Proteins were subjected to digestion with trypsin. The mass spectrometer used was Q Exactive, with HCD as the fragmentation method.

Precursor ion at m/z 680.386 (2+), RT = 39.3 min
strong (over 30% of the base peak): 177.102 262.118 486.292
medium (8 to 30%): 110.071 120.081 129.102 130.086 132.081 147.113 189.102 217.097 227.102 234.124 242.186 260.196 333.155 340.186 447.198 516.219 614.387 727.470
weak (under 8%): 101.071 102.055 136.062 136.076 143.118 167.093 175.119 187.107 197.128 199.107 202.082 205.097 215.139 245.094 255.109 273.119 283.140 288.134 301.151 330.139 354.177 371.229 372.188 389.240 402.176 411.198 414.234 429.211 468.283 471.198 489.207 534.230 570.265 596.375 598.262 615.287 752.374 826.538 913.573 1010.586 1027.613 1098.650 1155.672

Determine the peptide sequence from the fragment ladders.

The precursor at m/z 680.386, charge 2+, has a neutral mass of 1358.757 Da.

We read the y series from the C-terminus, starting from water plus a proton (19.018):
y1 147.113: +128.095 = K
y2 260.196: +113.083 = L/I
y3 389.240: +129.044 = E
y4 486.292: +97.052 = P
y5 614.387: +128.095 = K
y6 727.470: +113.083 = L/I
y7 826.538: +99.068 = V
y8 913.573: +87.035 = S
y9 1027.613: +114.040 = N
y10 1098.650: +71.037 = A
y11 1155.672: +57.022 = G
Step from the final y ion to the whole peptide (MH+): 204.09 = F with the terminal +57.02

Stepping through the b ions from the N-terminus, beginning from a proton (1.007):
b1 205.097: +204.090 = F with the terminal +57.02
b2 262.118: +57.021 = G
b3 333.155: +71.037 = A
b4 447.198: +114.043 = N
b5 534.230: +87.032 = S

It matches (cam)-FGANSVLKPEIK, which is 1358.756 Da by calculation. The ladders do not distinguish L from I.

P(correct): 90%
Labelled peaks: 147.113 y1; 260.196 y2; 389.240 y3; 486.292 y4; 614.387 y5; 727.470 y6; 826.538 y7; 913.573 y8; 1027.613 y9; 1098.650 y10; 1155.672 y11; 205.097 b1; 262.118 b2; 333.155 b3; 447.198 b4; 534.230 b5; 129.102 y1-H2O; 130.086 y1-NH3; 242.186 y2-H2O; 371.229 y3-H2O; 468.283 y4-H2O; 596.375 y5-H2O; 1010.586 y9-NH3; 516.219 b5-H2O; 615.287 b6-H2O; 177.102 a1; 234.124 a2; 187.107 int. SV; 199.107 int. PE-CO; 202.082 int. NS; 227.102 int. PE; 255.109 int. ANS-H2O; 273.119 int. ANS; 283.140 int. NSV-H2O; 301.151 int. NSV; 330.139 int. GANS; 340.186 int. PEI; 372.188 int. ANSV; 414.234 int. NSVL; 102.055 imm(E); 120.081 imm(F)